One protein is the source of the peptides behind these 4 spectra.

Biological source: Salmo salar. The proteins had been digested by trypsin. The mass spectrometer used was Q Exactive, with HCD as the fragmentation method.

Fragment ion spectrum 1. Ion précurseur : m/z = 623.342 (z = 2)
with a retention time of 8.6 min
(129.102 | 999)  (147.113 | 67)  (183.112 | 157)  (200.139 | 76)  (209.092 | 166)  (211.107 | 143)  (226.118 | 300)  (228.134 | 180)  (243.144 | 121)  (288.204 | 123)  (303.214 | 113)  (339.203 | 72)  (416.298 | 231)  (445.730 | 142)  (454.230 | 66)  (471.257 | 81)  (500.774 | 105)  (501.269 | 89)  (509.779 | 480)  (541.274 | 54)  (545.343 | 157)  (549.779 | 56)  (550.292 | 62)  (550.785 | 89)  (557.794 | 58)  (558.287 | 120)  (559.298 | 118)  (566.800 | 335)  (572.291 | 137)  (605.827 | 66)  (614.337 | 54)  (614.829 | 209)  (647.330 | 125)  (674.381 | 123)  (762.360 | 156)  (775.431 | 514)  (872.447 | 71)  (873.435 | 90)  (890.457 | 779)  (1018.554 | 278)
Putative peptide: LNKDTEEIRK (prob. 99%)
Fragment matches:
147.113  y1
303.214  y2
416.298  y3
545.343  y4
674.381  y5
775.431  y6
890.457  y7
445.730  y7++
1018.554  y8
509.779  y8++
566.800  y9++
228.134  b2
471.257  b4
550.292  b9++
129.102  y1-H2O
872.447  y7-H2O
873.435  y7-NH3
500.774  y8-H2O++
501.269  y8-NH3++
557.794  y9-H2O++
558.287  y9-NH3++
211.107  b2-NH3
339.203  b3-NH3
454.230  b4-NH3
200.139  a2
614.337  parent-H2O++
614.829  parent-NH3++
243.144  internal NK

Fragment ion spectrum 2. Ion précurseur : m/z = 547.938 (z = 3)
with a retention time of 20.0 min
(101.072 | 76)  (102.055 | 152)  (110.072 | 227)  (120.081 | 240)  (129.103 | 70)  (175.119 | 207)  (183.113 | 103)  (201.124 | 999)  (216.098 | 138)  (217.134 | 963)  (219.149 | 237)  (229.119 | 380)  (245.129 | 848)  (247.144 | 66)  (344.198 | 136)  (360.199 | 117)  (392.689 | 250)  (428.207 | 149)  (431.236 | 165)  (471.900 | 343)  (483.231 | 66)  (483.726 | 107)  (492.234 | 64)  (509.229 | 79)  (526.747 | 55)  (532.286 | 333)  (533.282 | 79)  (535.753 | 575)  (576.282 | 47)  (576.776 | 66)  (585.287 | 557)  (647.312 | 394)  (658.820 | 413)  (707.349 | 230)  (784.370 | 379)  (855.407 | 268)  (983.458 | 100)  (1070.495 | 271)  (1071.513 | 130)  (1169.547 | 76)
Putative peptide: VEPFVSQAHDTAGQR (prob. 99%)
Fragment matches:
175.119  y1
360.199  y3
431.236  y4
532.286  y5
647.312  y6
784.370  y7
392.689  y7++
855.407  y8
428.207  y8++
983.458  y9
492.234  y9++
1070.495  y10
535.753  y10++
585.287  y11++
658.820  y12++
707.349  y13++
471.900  y13+++
229.119  b2
483.231  y9-H2O++
483.726  y9-NH3++
526.747  y10-H2O++
576.282  y11-H2O++
576.776  y11-NH3++
201.124  a2
216.098  internal SQ
217.134  internal PF-CO
219.149  internal FV-CO
245.129  internal PF
247.144  internal FV
344.198  internal PFV
101.072  immonium Q
102.055  immonium E
110.072  immonium H
120.081  immonium F

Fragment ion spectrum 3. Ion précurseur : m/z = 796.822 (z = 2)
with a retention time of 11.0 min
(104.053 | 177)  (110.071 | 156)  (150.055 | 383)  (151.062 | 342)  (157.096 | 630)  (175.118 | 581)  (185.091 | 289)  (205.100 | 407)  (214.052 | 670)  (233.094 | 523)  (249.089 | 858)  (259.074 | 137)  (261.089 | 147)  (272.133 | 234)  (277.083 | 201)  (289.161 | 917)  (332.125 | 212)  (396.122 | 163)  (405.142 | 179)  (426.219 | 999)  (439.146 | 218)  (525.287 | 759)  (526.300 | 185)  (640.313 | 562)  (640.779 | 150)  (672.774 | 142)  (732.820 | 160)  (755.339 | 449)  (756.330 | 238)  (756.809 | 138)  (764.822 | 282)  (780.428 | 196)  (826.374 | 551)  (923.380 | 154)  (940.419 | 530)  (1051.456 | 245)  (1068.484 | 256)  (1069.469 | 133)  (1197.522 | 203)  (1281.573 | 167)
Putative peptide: TM[+15.9949]M[+15.9949]EQNADDVHNR (prob. 99%)
Fragment matches:
175.118  y1
289.161  y2
426.219  y3
525.287  y4
640.313  y5
755.339  y6
826.374  y7
940.419  y8
1068.484  y9
1197.522  y10
672.774  y11++
249.089  b2
396.122  b3
272.133  y2-NH3
1051.456  y9-NH3
640.779  y11-CH4SO++
185.091  b2-CH4SO
332.125  b3-CH4SO
764.822  parent-CH4SO++
259.074  internal M[+15.9949]E-H2O
277.083  internal M[+15.9949]E
405.142  internal M[+15.9949]EQ
104.053  immonium M
110.071  immonium H

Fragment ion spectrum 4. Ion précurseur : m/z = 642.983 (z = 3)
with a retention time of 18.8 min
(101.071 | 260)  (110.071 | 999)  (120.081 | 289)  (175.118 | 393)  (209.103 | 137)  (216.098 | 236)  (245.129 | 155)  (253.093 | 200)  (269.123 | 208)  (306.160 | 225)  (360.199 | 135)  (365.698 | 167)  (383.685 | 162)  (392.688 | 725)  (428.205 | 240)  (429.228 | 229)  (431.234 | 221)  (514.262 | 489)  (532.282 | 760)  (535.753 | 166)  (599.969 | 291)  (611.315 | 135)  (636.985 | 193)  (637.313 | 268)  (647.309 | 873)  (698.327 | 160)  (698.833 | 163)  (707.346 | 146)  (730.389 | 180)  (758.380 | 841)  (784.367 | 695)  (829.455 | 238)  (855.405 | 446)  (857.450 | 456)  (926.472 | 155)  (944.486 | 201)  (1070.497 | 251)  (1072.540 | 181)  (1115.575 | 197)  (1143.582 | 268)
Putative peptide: ERVEPFVSQAHDTAGQR (prob. 99%)
Fragment matches:
175.118  y1
360.199  y3
431.234  y4
532.282  y5
647.309  y6
784.367  y7
392.688  y7++
855.405  y8
428.205  y8++
1070.497  y10
535.753  y10++
707.346  y13++
599.969  y16+++
514.262  b4
611.315  b5
306.160  b5++
758.380  b6
857.450  b7
429.228  b7++
944.486  b8
1072.540  b9
1143.582  b10
383.685  y7-H2O++
698.833  y13-NH3++
269.123  b2-NH3
926.472  b8-H2O
730.389  a6
829.455  a7
1115.575  a10
636.985  parent-H2O+++
637.313  parent-NH3+++
209.103  internal AH
216.098  internal SQ
245.129  internal PF
253.093  internal HD
101.071  immonium Q
110.071  immonium H
120.081  immonium F

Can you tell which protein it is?
Apolipoprotein Eb (LOC106605689, A0A1S3RXT3).

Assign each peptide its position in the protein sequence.
TMMEQNADDVHNR (170-182), LNKDTEEIRK (194-203), ERVEPFVSQAHDTAGQR (225-241), VEPFVSQAHDTAGQR (227-241).

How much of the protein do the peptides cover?
Residue count: 40 covered of 316 total (13%).